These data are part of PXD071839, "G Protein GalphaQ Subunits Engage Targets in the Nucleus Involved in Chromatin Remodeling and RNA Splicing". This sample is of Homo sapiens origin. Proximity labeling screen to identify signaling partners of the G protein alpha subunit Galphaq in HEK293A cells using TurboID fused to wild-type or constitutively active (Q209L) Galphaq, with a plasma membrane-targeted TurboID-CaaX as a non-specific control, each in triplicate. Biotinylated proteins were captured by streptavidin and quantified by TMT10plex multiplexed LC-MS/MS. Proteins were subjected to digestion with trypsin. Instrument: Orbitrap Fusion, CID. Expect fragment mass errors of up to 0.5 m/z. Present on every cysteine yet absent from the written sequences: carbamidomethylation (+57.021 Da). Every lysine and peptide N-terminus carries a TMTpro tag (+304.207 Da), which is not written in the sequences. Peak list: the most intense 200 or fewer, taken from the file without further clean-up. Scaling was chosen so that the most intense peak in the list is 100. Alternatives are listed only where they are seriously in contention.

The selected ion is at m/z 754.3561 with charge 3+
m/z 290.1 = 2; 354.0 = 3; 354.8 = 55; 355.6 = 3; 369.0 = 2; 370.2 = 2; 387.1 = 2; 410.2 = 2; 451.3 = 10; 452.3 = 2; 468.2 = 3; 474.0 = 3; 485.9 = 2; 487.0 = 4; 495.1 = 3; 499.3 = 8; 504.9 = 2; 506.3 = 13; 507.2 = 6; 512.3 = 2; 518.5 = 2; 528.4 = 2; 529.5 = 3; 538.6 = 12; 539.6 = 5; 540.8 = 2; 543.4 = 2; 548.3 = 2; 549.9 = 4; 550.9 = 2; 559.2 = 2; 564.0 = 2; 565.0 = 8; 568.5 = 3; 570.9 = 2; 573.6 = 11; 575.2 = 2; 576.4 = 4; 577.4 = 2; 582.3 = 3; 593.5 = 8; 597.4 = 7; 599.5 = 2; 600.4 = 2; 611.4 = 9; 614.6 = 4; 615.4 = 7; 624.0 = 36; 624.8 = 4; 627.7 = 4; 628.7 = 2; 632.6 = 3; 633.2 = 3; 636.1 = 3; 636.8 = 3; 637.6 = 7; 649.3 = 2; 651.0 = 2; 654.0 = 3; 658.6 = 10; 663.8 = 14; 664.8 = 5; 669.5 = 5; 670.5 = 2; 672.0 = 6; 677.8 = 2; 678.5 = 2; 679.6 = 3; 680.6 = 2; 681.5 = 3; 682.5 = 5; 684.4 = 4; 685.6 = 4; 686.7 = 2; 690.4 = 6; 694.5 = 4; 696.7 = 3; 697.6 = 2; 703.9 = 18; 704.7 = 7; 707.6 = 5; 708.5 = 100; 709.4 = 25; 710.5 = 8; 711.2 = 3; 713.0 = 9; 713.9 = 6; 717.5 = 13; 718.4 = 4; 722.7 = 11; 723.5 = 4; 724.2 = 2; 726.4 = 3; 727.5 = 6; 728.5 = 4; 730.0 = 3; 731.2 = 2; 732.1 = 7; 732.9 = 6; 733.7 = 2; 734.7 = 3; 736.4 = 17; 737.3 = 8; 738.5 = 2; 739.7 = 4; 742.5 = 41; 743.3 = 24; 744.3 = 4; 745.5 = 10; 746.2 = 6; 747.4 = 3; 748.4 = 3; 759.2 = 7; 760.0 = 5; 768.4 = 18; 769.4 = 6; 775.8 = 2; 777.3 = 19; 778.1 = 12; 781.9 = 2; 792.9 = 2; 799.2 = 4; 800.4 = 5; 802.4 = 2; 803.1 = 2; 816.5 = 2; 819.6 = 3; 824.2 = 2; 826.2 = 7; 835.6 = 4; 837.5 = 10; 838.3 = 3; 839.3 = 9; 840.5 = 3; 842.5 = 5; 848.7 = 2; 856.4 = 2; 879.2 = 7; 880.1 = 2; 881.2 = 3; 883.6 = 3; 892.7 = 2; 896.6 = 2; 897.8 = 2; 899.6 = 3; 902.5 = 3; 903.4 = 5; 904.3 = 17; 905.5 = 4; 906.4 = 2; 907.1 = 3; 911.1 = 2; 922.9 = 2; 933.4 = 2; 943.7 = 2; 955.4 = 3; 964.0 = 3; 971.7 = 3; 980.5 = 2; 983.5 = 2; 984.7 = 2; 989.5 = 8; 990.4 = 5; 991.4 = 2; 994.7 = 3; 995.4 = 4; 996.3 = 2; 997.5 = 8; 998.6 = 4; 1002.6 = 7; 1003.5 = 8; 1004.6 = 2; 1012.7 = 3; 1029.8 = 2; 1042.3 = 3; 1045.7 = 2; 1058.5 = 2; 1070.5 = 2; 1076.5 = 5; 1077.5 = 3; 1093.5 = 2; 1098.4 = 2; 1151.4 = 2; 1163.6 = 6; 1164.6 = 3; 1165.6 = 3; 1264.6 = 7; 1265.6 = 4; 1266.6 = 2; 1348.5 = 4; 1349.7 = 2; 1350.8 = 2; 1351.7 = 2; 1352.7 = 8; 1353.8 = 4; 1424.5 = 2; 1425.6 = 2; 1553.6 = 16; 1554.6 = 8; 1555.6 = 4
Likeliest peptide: YESASM[Oxidation]SSTCEPCK - confident
Modifications: oxidation on M6
Molecular formula: C80[13C]14H151N19[15N]4O34S3
Calculated mass: 2260.0307 Da
Error: +7.0 ppm
Matched intensity: 37%
Backbone bonds with an ion: 12 of 13
From protein: Pericentriolar material 1 protein (PCM1, Q15154)
Protein positions: 1316-1329
Species: Homo sapiens
Measured neutral mass: 2260.046 Da
Order taken from the database: A4-S5
Interpreted peaks: 708.5 is y3, 354.8 is y3(2+), 624.0 is b9-H2O(2+), 709.4 is y3 13C, 777.3 is b11(2+), 768.4 is b11-H2O(2+), 703.9 is b10-H2O(2+), 1553.6 is b11, 538.6 is b7(2+), 451.3 is y1, 837.5 is y4, 713.0 is b10(2+), 611.4 is y2, 593.5 is y7(2+), 1554.6 is b11 13C, 989.5 is b6, 997.5 is y5, 597.4 is b2, 1264.6 is b9, 1163.6 is b8, 1076.5 is b7, 842.5 is b5, 990.4 is b6 13C, 998.6 is y5 13C, 1265.6 is b9 13C, 684.4 is b3, 1164.6 is b8 13C, 468.2 is b1, 1077.5 is b7 13C, 452.3 is y1 13C